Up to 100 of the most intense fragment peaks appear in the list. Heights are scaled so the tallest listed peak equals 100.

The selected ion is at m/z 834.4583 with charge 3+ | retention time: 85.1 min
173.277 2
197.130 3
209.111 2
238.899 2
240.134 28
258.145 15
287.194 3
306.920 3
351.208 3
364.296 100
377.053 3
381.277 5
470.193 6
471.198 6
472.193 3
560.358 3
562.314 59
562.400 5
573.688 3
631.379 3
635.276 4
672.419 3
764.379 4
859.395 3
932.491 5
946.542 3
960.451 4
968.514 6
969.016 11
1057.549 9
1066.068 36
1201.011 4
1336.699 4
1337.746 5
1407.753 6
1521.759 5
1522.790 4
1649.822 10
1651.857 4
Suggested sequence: GTVLPVATIQNASTAMLMAASVARK
Assignment confidence: good, 90%
Competing matches: n/a
Elemental formula: C107H189N31O33S2 | Explained intensity: 34% | Bond coverage: 10 of 24 | Protein match: Zinc finger protein 687 (ZNF687, Q8N1G0) | Measured neutral mass: 2500.353 Da | Order not fixed by the main ion series: G1-V3, P5-A7, T8-I9, S13-M16, L17-A19, S21-K25
Identified fragments:
240.134,b3-H2O
258.145,b3
560.358,y5
631.379,y6
932.491,y18(2+)
946.542,y9
1057.549,y21-NH3(2+)
1066.068,y21(2+)
1336.699,y13
1407.753,y14
1521.759,y15
1649.822,y16
1651.857,b17-NH3

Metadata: Sample from Homo sapiens. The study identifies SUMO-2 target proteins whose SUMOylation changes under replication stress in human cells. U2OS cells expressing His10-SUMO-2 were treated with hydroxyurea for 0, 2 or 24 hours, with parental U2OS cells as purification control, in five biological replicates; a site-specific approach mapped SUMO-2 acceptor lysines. Experimental condition: strain: U2OS; treatment: hydroxyurea; time: 24 h; extract: His10-SUMO-2 conjugate purification (denaturing). Proteolytic enzyme: trypsin. Fragmentation technique: HCD.